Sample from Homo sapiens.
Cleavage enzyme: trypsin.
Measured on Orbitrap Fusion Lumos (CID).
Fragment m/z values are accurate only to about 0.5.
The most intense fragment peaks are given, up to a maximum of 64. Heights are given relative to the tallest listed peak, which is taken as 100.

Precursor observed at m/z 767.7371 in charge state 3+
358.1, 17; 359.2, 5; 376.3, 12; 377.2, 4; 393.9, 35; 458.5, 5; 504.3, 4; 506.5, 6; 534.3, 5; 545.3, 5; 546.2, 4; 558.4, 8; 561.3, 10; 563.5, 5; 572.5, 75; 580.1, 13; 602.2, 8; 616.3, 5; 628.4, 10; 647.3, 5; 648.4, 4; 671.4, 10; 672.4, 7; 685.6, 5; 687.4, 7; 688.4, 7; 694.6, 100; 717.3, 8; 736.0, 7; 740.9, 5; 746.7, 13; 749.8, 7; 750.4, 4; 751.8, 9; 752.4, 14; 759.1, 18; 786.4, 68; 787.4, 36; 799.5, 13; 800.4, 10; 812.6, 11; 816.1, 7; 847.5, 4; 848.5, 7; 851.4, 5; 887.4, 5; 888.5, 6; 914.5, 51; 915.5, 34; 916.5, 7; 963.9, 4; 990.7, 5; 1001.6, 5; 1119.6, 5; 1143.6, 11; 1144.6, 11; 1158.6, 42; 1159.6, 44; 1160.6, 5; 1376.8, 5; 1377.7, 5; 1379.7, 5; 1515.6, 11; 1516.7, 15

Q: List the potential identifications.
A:
#1 (+229.16)-QTVIQDPM(+15.99)PMEPQGQK(+229.16), probability 0.98

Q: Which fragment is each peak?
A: 376.3 (y1), 504.3 (y2), 561.3 (y3), 786.4 (y5), 393.9 (y5^2), 915.5 (y6), 1143.6 (y8), 572.5 (y8^2), 694.6 (y10^2), 751.8 (y11^2), 816.1 (y12^2), 358.1 (b1), 558.4 (b3), 671.4 (b4), 799.5 (b5), 914.5 (b6), 1158.6 (b8), 580.1 (b8^2), 628.4 (b9^2), 1515.6 (b11), 359.2 (b1 isotope), 377.2 (y1 isotope), 787.4 (y5 isotope), 916.5 (y6 isotope)